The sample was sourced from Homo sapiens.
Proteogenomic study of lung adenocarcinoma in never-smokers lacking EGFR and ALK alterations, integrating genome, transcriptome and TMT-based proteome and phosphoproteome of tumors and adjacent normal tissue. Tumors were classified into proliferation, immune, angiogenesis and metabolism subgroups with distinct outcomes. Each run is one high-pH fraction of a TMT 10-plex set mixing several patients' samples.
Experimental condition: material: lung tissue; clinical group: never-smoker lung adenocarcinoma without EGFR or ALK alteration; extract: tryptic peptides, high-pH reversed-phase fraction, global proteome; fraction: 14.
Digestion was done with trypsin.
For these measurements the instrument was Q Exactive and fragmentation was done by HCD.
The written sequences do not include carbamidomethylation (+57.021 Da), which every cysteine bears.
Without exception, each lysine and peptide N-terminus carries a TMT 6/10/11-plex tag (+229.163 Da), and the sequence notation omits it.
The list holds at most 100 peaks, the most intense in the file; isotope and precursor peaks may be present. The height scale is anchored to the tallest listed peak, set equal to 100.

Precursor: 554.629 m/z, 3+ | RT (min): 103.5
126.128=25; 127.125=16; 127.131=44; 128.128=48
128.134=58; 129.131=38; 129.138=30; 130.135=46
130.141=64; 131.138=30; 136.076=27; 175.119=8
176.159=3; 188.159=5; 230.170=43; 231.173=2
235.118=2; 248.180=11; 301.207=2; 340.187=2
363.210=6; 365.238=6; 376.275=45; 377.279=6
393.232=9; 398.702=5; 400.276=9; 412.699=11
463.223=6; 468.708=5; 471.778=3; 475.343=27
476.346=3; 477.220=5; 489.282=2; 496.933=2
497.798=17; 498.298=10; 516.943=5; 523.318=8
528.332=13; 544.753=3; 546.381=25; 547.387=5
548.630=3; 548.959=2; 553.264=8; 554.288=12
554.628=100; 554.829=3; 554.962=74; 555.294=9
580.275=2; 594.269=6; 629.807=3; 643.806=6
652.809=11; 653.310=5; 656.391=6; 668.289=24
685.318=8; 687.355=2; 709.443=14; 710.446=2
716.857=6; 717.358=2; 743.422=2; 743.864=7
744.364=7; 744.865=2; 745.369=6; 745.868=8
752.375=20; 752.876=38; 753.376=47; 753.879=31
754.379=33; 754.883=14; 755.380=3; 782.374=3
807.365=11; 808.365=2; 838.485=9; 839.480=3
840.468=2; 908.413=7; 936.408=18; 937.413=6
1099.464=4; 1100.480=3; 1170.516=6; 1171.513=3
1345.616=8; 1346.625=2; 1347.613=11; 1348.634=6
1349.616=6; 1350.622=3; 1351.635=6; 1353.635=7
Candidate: YCDREYAVK
How sure: 99%
Close rivals: -
Modifications: only the fixed ones
Formula: C68[13C]8H118N16[15N]2O21S
Monoisotopic mass: 1660.8649 Da
Explained intensity: 68%
Bonds covered: 7 of 8
Protein match: Extracellular matrix protein 1 (ECM1, Q16610)
Protein positions: 369-377
Neutral mass: 1660.865 Da
What each peak is: reporter at 126.128, reporter at 127.125, reporter at 127.131, reporter at 128.128, reporter at 128.134, reporter at 129.131, reporter at 129.138, reporter at 130.135, reporter at 130.141, reporter at 131.138, imm. Y at 136.076, intact tag at 230.170, intact tag+i at 231.173, a1 at 365.238, y1 at 376.275, y1+i at 377.279, b1 at 393.232, b4^2 at 412.699, b5-NH3^2 at 468.708, y2 at 475.343, y2+i at 476.346, b5^2 at 477.220, y6-NH3^2 at 489.282, y6^2 at 497.798, y6^2+i at 498.298, y3 at 546.381, y3+i at 547.387, prec-H2O^3 at 548.630, prec-H2O^3+i at 548.959, prec^3 at 554.628, prec^3+i at 554.962, prec^3+2i at 555.294, b7^2 at 594.269, b8^2 at 643.806, b3 at 668.289, y4 at 709.443, y4+i at 710.446, b4-NH3 at 807.365, b4-NH3+i at 808.365, y5 at 838.485, b5-NH3 at 936.408, b5-NH3+i at 937.413, b6-NH3 at 1099.464, b7-NH3 at 1170.516, b7-NH3+i at 1171.513